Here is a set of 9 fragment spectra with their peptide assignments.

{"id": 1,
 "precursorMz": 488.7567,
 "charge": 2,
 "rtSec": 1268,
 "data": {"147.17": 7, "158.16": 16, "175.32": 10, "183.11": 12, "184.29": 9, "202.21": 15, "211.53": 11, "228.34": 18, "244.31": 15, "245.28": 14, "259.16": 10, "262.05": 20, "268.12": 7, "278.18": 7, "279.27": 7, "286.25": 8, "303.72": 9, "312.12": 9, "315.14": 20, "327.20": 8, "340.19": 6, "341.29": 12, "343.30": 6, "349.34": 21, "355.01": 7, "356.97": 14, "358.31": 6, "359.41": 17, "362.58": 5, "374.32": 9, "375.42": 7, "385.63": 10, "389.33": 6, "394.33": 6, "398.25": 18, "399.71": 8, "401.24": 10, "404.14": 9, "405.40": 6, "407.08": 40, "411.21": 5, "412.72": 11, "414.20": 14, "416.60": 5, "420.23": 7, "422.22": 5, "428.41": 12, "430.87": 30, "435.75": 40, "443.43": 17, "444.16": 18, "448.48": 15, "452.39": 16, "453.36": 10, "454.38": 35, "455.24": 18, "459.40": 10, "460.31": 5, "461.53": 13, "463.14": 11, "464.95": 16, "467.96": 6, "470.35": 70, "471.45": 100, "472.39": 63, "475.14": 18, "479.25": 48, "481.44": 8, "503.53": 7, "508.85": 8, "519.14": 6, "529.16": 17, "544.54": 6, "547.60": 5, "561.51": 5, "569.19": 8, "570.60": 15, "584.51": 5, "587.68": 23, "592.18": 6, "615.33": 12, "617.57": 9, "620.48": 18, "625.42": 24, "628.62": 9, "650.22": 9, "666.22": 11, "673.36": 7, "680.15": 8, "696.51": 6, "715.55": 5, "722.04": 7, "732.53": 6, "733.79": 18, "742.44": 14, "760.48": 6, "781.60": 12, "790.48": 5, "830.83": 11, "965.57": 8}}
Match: DAGITAVSSR (0.90)
Monoisotopic mass: 975.4985 Da
Peak identities:
mz,ion
175.32,y1
244.31,b3
349.34,y3
448.48,y4
620.48,y6
628.62,b7
790.48,y8

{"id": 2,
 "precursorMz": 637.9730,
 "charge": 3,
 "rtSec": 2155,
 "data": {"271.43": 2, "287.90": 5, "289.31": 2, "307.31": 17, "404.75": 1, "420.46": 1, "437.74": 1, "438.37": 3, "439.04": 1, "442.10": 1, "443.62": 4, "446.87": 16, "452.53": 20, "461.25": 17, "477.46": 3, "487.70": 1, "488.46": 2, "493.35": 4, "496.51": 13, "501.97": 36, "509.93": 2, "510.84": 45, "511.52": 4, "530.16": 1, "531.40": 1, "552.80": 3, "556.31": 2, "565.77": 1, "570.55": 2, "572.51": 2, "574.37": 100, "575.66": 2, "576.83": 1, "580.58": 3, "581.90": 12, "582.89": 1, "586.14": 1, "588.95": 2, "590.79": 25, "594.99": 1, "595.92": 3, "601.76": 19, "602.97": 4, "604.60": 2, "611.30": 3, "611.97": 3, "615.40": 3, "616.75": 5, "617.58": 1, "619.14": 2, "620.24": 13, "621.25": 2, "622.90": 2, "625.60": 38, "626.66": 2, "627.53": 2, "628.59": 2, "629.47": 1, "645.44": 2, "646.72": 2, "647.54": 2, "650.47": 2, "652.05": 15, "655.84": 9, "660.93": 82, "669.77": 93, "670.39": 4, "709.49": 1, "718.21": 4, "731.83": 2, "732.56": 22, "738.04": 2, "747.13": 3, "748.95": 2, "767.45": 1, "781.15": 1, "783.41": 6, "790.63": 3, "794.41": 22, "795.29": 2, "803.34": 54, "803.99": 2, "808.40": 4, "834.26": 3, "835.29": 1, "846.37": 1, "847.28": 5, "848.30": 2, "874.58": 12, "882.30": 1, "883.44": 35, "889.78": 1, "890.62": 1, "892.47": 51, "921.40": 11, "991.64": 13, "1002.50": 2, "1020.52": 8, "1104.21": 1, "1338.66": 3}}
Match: SHDPNVGTLVC[Carbamidomethyl]SAPGLC[Carbamidomethyl]K (0.99)
Monoisotopic mass: 1910.8979 Da
Peak identities:
mz,ion
287.90,y5^2+
289.31,y2-18
307.31,y2
446.87,y8^2+
452.53,b9-18^2+
461.25,b9^2+
477.46,y4
496.51,y9^2+
501.97,b10-18^2+
510.84,b10^2+
552.80,y10^2+
556.31,y5-18
574.37,y5
581.90,b11-18^2+
590.79,b11^2+
625.60,b12-18^2+
660.93,b13-18^2+
669.77,b13^2+
732.56,y7
747.13,b15^2+
794.41,b16-18^2+
803.34,b16^2+
808.40,b8
874.58,y8-18 or b17-18^2+
883.44,b17^2+
892.47,y8
921.40,b9
991.64,y9
1020.52,b10
1338.66,b13

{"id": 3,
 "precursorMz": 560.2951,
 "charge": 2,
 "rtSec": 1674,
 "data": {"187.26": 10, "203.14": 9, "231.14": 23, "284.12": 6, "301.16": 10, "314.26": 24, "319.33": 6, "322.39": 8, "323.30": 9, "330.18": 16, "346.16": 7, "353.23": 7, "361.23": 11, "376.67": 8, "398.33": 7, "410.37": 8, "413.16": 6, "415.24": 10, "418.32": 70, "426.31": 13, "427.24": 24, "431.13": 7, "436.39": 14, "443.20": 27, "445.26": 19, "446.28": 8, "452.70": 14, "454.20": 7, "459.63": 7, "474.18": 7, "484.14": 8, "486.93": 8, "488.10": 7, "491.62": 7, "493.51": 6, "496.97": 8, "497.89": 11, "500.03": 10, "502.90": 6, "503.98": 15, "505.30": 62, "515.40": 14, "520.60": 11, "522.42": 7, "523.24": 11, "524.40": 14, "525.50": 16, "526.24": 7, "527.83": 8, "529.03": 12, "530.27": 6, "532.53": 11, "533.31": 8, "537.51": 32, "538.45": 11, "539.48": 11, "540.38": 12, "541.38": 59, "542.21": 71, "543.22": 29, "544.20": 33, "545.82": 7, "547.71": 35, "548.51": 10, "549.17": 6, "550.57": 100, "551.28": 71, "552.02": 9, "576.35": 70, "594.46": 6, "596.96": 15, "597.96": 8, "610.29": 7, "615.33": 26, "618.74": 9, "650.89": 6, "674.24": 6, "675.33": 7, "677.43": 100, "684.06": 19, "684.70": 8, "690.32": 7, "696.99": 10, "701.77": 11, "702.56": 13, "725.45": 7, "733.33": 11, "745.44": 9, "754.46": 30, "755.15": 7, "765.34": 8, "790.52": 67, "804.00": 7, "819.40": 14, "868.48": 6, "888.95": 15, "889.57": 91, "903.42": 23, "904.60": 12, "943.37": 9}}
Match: MVVLTASGADR (0.99)
Monoisotopic mass: 1118.5754 Da
Peak identities:
mz,ion
203.14,a2
231.14,b2
330.18,b3
361.23,y3
415.24,a4
418.32,y4
443.20,b4
445.26,y9^2+
505.30,y5
526.24,b5-18
544.20,b5
551.28,precursor-18^2+
576.35,y6
615.33,b6
677.43,y7
702.56,b7
790.52,y8
889.57,y9

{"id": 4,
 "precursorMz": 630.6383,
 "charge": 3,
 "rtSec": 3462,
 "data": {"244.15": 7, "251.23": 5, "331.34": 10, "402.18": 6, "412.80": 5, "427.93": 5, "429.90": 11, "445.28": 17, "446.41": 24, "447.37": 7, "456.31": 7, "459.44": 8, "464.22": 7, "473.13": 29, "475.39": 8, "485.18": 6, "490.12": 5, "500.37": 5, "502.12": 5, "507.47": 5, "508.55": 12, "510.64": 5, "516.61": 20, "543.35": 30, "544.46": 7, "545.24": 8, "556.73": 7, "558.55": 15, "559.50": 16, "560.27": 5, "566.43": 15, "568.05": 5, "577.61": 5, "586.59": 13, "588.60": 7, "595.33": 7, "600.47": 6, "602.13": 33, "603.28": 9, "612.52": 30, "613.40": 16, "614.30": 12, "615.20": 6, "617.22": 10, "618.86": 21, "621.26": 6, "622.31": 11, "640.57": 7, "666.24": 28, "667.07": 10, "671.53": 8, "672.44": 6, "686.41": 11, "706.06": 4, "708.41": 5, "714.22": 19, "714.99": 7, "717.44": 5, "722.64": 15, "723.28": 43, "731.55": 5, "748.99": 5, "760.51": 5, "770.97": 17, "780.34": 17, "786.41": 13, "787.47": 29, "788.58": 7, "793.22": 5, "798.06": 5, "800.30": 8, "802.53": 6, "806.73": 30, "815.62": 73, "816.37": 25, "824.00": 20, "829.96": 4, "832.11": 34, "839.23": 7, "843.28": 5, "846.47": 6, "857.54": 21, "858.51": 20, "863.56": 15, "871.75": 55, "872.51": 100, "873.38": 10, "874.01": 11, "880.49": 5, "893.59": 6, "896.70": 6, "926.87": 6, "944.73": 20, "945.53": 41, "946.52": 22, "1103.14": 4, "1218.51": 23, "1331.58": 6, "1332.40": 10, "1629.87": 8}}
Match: ASENAEDDISADLLDAIK (0.99)
Monoisotopic mass: 1888.8902 Da
From protein: Exopolygalacturonase B like protein (HYQ45_006226, A0A8I2ZRP7)
Peak identities:
mz,ion
331.34,y3
402.18,b4
429.90,y8^2+
445.28,a5
446.41,y4
447.37,y4 M+1
473.13,b5 or b9^2+
516.61,b10^2+
543.35,b11-18^2+
559.50,y5
602.13,b6
603.28,b6 M+1
666.24,b13^2+
717.44,b7
723.28,b14^2+
780.34,b15^2+
787.47,y7
788.58,y7 M+1
815.62,b16^2+
832.11,b8
857.54,y16-18^2+
863.56,b17-18^2+
872.51,b17^2+
945.53,y9
946.52,y9 M+1
1218.51,b12
1331.58,b13

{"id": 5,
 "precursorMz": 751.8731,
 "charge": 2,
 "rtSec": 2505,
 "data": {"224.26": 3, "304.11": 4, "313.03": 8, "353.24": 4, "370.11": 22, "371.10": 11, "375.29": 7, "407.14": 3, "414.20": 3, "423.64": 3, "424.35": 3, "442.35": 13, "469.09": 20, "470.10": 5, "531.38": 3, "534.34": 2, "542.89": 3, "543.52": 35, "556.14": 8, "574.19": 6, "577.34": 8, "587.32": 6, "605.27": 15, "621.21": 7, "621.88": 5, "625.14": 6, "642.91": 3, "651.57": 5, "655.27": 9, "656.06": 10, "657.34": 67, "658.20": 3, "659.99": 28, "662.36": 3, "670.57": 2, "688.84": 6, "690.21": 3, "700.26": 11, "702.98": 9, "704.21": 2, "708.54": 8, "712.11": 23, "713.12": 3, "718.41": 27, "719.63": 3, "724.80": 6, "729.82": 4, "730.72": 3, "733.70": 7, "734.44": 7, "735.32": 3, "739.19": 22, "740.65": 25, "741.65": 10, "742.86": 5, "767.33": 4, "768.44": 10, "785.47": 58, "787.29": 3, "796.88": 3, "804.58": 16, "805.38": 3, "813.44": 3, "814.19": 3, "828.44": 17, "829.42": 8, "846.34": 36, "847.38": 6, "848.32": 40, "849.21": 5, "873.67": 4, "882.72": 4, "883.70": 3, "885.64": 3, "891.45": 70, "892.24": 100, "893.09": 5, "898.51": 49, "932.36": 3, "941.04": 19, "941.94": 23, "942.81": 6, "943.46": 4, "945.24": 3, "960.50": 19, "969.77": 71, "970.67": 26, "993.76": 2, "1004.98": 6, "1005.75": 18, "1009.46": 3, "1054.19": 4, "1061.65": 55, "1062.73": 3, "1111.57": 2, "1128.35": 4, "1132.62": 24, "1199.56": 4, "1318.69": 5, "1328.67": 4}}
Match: SPWAYLQNPAAER (0.99)
Monoisotopic mass: 1501.7314 Da
Peak identities:
mz,ion
304.11,y2
353.24,b3-18
375.29,y3
414.20,a4
442.35,b4
543.52,y5
577.34,a5
587.32,b5-18
605.27,b5
657.34,y6
658.20,y6 M+1
659.99,y11^2+
718.41,b6
767.33,y7-18
768.44,y7-17
785.47,y7
828.44,b7-18
846.34,b7
847.38,b7 M+1
898.51,y8
943.46,b8-17
960.50,b8
1061.65,y9
1062.73,y9 M+1
1111.57,b10-17
1132.62,y10
1199.56,b11
1318.69,y11
1328.67,b12

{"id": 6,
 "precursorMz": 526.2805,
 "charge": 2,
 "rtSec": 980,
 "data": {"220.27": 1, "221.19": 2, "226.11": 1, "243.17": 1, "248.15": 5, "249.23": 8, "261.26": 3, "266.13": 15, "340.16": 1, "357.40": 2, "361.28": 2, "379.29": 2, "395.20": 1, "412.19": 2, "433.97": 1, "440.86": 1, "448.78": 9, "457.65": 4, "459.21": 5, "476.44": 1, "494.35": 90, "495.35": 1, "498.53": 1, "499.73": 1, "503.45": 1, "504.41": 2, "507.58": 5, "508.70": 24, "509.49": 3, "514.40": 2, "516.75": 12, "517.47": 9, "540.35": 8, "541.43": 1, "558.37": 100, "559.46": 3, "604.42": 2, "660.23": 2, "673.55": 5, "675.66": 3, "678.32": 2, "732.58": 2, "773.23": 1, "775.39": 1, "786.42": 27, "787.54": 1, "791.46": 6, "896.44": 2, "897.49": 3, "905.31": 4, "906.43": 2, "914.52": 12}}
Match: HQIDPSLNK (0.99)
Monoisotopic mass: 1050.5458 Da
Peak identities:
mz,ion
248.15,b2-18
249.23,b2-17
261.26,y2
266.13,b2
361.28,b3-18
379.29,b3
448.78,y8-18^2+
494.35,b4
495.35,b4 M+1
517.47,precursor-18^2+
540.35,y5-18
558.37,y5
559.46,y5 M+1
673.55,y6
678.32,b6
786.42,y7
787.54,y7 M+1
791.46,b7
897.49,y8-17
905.31,b8
906.43,b8 M+1
914.52,y8

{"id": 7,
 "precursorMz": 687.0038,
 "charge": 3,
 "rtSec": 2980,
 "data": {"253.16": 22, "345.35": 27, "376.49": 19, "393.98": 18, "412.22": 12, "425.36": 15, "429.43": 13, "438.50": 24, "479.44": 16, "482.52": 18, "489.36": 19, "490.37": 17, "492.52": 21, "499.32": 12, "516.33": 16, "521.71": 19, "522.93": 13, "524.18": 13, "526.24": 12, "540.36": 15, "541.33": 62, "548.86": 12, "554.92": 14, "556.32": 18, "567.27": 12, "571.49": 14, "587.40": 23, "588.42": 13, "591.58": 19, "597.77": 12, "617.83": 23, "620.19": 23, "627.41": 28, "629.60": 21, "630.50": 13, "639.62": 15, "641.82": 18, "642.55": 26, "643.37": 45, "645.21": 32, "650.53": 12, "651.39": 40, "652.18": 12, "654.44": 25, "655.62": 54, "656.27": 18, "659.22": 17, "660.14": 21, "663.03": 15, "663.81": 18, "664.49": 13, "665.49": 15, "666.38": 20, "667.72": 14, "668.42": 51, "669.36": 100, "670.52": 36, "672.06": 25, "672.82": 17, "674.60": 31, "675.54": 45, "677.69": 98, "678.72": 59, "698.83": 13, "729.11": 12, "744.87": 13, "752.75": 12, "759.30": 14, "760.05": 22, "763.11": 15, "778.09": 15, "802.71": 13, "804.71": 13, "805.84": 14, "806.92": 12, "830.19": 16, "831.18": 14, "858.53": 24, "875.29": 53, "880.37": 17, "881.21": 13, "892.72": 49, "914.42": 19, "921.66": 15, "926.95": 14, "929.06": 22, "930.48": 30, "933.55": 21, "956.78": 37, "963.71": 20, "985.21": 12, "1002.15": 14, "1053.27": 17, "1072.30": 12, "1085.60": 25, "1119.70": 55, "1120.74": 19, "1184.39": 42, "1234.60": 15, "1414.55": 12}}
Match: AQIDINWDEVTEEQLQK (0.99)
Monoisotopic mass: 2057.9906 Da
Peak identities:
mz,ion
438.50,y7^2+
499.32,y4-17
516.33,y4
541.33,b5
627.41,y5-18 or a6
643.37,b11^2+
645.21,y5
760.05,y12^2+
875.29,y7
892.72,b15^2+
930.48,y15^2+
956.78,b16^2+
1085.60,b9
1184.39,b10
1414.55,b12

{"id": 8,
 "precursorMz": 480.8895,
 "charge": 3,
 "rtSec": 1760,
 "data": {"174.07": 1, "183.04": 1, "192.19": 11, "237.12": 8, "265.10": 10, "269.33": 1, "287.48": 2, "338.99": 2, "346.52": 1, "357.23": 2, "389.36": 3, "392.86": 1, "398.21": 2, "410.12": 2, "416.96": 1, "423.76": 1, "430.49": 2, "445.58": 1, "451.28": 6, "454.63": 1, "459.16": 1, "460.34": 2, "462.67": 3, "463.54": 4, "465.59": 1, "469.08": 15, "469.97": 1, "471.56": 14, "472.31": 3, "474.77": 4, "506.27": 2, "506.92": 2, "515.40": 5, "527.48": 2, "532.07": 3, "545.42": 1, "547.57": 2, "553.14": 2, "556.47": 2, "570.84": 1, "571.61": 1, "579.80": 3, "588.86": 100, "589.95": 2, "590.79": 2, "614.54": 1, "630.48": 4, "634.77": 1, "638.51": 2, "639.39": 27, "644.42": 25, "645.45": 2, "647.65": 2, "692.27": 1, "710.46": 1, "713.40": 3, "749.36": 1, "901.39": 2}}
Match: YTFQSTWENHK (0.99)
Monoisotopic mass: 1439.6470 Da
Peak identities:
mz,ion
237.12,a2
265.10,b2
357.23,y5^2+
451.28,y7^2+
515.40,y8^2+
527.48,y4
588.86,y9^2+
630.48,y10-18^2+
713.40,y5

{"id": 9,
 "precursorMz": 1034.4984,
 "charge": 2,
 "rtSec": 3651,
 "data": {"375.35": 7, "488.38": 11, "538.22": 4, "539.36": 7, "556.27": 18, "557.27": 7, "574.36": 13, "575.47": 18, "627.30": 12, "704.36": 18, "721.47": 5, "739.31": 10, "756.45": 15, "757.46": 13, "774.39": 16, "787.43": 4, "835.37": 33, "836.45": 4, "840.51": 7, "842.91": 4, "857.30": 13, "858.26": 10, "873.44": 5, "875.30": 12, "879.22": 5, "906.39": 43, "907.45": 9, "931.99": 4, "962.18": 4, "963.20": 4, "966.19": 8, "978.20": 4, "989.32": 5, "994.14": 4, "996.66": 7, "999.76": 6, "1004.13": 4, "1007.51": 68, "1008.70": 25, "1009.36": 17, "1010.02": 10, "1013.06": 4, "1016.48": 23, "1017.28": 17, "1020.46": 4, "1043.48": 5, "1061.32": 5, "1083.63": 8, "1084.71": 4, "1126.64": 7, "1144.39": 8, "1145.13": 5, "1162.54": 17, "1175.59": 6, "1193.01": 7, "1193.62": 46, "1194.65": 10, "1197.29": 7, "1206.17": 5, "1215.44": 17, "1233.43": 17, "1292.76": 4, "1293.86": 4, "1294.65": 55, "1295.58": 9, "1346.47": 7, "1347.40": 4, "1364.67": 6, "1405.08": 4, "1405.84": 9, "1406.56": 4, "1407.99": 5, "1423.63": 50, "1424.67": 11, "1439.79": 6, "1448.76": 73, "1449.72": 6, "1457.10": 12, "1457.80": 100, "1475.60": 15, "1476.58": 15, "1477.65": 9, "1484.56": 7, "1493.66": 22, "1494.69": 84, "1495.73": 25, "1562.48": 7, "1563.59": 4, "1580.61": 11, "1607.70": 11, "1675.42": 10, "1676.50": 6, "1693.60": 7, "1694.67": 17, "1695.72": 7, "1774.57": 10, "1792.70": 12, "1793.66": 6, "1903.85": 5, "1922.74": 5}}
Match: TSNASIAETWTAMESLVEK (0.99)
Monoisotopic mass: 2066.9830 Da
Peak identities:
mz,ion
375.35,y3
488.38,y4
556.27,b6-18
574.36,b6
575.47,y5
627.30,b7-18
704.36,y6
756.45,b8-18
774.39,b8
835.37,y7
836.45,y7 M+1
857.30,b9-18
875.30,b9
906.39,y8
907.45,y8 M+1
1007.51,y9
1008.70,y9 M+1
1043.48,b10-18
1162.54,b11
1175.59,y10-18
1193.62,y10
1194.65,y10 M+1
1233.43,b12
1294.65,y11
1295.58,y11 M+1
1364.67,b13
1406.56,y12-17
1423.63,y12
1424.67,y12 M+1
1475.60,b14-18
1476.58,b14-17
1493.66,b14
1494.69,y13
1495.73,y13 M+1
1580.61,b15
1607.70,y14
1792.70,b17
1793.66,b17 M+1
1903.85,b18-18

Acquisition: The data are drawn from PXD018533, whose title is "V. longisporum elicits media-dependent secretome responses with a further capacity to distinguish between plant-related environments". Origin (species): Verticillium longisporum. Supernatant proteins precipitated with TCA/acetone, separated by 12% SDS-PAGE, lanes cut into ten slices, in-gel trypsin digestion; C18 PepMap nano-LC with LTQ Velos Pro MS/MS; Proteome Discoverer Sequest/Mascot search, spectral counting. Conditions of this sample: strain: Vl43; material: culture supernatant (exoproteome); medium: simulated xylem medium; time: 4 days in test medium after 4 days pre-culture. Enzyme used for proteolysis: trypsin. Setup: LTQ Orbitrap Velos, CID. Fragments were measured at unit resolution, so match them within 0.5 m/z.